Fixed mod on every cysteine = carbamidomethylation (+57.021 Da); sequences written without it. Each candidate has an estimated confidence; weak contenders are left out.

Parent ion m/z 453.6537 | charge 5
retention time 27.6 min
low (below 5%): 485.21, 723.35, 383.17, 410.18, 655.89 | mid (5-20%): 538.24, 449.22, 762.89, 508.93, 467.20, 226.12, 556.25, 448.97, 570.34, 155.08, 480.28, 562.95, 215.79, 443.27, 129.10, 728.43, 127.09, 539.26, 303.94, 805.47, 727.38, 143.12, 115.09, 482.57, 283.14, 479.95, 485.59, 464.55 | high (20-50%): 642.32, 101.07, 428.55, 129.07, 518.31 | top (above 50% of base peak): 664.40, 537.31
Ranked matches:
1. AGAGGGGGAVGPQPSAKPRPKPPPR [0.90]
Mods: none; Calculated mass: 2263.2298 Da; Precursor error: +1.0 ppm; Bond coverage: 7 of 24; Source protein: Centromere protein V (Cenpv, Q9CXS4)
Peak identities:
| m/z | ion |
|---|---|
| 101.07 | a2+ |
| 127.09 | internal GP-CO |
| 129.07 | b2+ |
| 155.08 | internal GP |
| 226.12 | internal PQ |
| 283.14 | internal GPQ |
| 410.18 | b7-H2O+ |
| 443.27 | y12+++ |
| 467.20 | b8-H2O+ |
| 485.21 | b8+ |
| 518.31 | y14+++ |
| 537.31 | y15+++ |
| 538.24 | b9-H2O+ |
| 556.25 | b9+ |
| 570.34 | y16+++ |
| 655.89 | y12-NH3++ |
| 664.40 | y12++ |
| 728.43 | y13++ |
| 805.47 | y15++ |

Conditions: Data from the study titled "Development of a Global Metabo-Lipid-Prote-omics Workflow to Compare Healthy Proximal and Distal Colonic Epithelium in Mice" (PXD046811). Organism: Mus musculus. Sample details: genotype: wild type; health: healthy. Protein digestion was performed with trypsin. Which instrument and fragmentation? Q Exactive HF-X and HCD.